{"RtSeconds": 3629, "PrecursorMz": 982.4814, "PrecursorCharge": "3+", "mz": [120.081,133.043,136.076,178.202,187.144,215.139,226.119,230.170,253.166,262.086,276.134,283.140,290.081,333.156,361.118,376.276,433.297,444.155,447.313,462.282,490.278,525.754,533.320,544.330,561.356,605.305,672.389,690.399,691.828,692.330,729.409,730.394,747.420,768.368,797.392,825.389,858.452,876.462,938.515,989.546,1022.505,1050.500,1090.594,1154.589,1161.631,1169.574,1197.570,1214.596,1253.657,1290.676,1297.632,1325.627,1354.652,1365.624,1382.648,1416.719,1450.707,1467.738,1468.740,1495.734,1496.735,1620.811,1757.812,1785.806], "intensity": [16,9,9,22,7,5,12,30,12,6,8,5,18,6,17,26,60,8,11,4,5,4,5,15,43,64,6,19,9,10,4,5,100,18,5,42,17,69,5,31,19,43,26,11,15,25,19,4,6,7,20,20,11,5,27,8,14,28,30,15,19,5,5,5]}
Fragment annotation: y1 (376.276), y2 (433.297), y3 (561.356), y4 (690.399), y5 (747.420), y6 (876.462), y7 (989.546), y8 (1090.594), y9 (1161.631), y10 (1290.676), y11 (1450.707), y13 (1620.811), b4 (490.278), b5 (605.305), b6 (768.368), b7 (825.389), b9 (1050.500), b9++ (525.754), b10 (1197.570), b11 (1325.627), b12 (1382.648), b12++ (691.828), b13 (1495.734), y3-NH3 (544.330), y4-H2O (672.389), y5-H2O (729.409), y5-NH3 (730.394), y6-H2O (858.452), b2-NH3 (253.166), b12-NH3 (1365.624), a4 (462.282), a7 (797.392), a9 (1022.505), a10 (1169.574), a11 (1297.632), a12 (1354.652), a13 (1467.738), TL-CO internal (187.144), TL internal (215.139), PQ internal (226.119), C(+57.02)E-CO internal (262.086), QF internal (276.134), GPQ internal (283.140), C(+57.02)E internal (290.081), FQG internal (333.156), C(+57.02)EA internal (361.118), imm F (120.081), imm C(cam) (133.043), imm Y (136.076), cleaved tag (230.170), b12++ 13C (692.330), a13 13C (1468.740), b13 13C (1496.735)
Peptide candidates:
1) LRGYDYGPQFQGIC(+57.02)EATLEGEQGK(+229.16) - 0.99
Elemental formula: C126[13C]4H198N33[15N]O42S | Monoisotopic mass: 2944.4228 Da | Precursor error: -0.1 ppm | Matched intensity: 92% | Bonds covered: 19 of 23 | Stretches of unproven order: L1-Y4, P8-Q9

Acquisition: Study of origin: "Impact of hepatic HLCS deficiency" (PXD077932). Organism(s): Mus musculus. Recorded for this sample: run type: fraction series; material: liver; genotype: Hlcs floxed; time: 24 h fasted; tmt mix: eGFP-injected control and iCre-injected Hlcs liver knockout; fraction: 19. Digest: trypsin. Instrument and fragmentation method: Orbitrap Fusion Lumos, HCD.